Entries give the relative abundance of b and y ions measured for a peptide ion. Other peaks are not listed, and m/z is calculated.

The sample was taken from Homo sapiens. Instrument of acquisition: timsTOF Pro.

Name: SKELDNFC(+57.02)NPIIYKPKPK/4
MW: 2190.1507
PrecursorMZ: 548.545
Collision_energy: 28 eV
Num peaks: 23
244.166 22 y2
345.177 28 b3
372.261 6 y3
417.703 31 b7(2+)
437.281 49 y7(2+)
458.261 26 b4
469.313 60 y4
493.823 37 y8(2+)
542.350 100 y9(2+)
573.288 31 b5
597.408 22 y5
599.371 26 y10(2+)
603.266 25 b10(2+)
659.808 19 b11(2+)
679.387 33 y11(2+)
687.331 51 b6
752.921 42 y12(2+)
760.472 35 y6
834.399 27 b7
873.556 53 y7
986.640 14 y8
1083.693 5 y9
1108.473 14 b9

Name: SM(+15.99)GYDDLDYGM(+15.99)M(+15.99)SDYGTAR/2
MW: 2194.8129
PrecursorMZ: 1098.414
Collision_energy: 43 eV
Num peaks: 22
246.156 65 y2
292.096 58 b3
347.204 30 y3
404.225 100 y4
455.159 45 b4
567.289 56 y5
570.186 76 b5
682.315 39 y6
685.213 46 b6
769.348 61 y7
798.297 71 b7
913.324 46 b8
916.383 52 y8
1063.418 49 y9
1076.388 24 b9
1120.440 88 y10
1133.409 46 b10
1280.445 46 b11
1283.503 22 y11
1398.530 23 y12
1427.480 38 b12
1626.641 59 y14

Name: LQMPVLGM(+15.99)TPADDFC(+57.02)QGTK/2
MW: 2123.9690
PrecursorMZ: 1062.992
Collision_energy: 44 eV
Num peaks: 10
305.182 100 y3
373.190 71 b3
433.241 77 y4
470.243 31 b4
569.312 77 b5
682.396 30 b6
740.340 55 y6
855.367 48 y7
886.453 51 b8
1138.483 98 y10

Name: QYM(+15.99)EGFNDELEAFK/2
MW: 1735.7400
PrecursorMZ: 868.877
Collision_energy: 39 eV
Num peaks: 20
292.129 29 b2
294.181 33 y2
365.218 100 y3
439.165 29 b3
494.261 82 y4
568.207 40 b4
607.345 59 y5
625.229 5 b5
736.388 18 y6
772.297 59 b6
851.415 33 y7
886.340 49 b7
965.457 37 y8
1001.367 28 b8
1112.526 22 y9
1130.410 6 b9
1169.547 52 y10
1298.590 13 y11
1443.573 40 b12
1445.625 15 y12